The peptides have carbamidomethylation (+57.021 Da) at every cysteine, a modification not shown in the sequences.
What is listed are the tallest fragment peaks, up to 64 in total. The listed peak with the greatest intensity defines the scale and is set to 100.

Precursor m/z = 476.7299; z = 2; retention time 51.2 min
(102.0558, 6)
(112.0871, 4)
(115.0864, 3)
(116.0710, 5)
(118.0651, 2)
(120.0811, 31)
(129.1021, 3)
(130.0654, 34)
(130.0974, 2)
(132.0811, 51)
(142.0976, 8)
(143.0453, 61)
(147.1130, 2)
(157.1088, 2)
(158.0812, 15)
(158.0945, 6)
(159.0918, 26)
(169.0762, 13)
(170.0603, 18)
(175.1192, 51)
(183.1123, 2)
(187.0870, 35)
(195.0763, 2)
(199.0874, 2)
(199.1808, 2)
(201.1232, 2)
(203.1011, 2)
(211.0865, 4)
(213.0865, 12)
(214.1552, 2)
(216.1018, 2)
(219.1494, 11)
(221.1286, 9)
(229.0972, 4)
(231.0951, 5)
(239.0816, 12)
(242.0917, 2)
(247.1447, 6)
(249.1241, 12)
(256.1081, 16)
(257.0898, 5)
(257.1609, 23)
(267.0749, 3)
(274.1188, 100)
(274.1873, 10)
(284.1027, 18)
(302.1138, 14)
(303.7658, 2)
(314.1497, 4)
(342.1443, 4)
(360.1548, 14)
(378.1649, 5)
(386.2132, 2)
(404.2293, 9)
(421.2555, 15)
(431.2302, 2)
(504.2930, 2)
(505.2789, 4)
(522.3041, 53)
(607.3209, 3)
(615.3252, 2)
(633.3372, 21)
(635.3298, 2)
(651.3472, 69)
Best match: DWETFVR
How sure: confident
Elemental formula: C44H61N11O13 | Calculated monoisotopic mass: 951.4450 Da | Precursor error: +0.2 ppm | Cleavages seen: 5 of 6 | Neutral mass: 951.445 Da | Residues the ladder does not order: D1-W2
Peak labels:
274.1188 a2
651.3472 y5
522.3041 y4
175.1192 y1
120.0811 imm. F
159.0918 imm. W
257.1609 y2-NH3
633.3372 y5-H2O
284.1027 b2-H2O
421.2555 y3
302.1138 b2
360.1548 int. ETF-H2O
249.1241 int. TF
219.1494 int. FV-CO
274.1873 y2
404.2293 y3-NH3
221.1286 int. TF-CO
102.0558 imm. E
247.1447 int. FV
158.0945 y1-NH3
378.1649 int. ETF
505.2789 y4-NH3
112.0871 imm. R-NH3
504.2930 y4-H2O
157.1088 y1-H2O

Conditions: organism=Drosophila melanogaster. The protein sample was treated with trypsin for digestion. Precursors were fragmented using HCD; instrument: Q Exactive.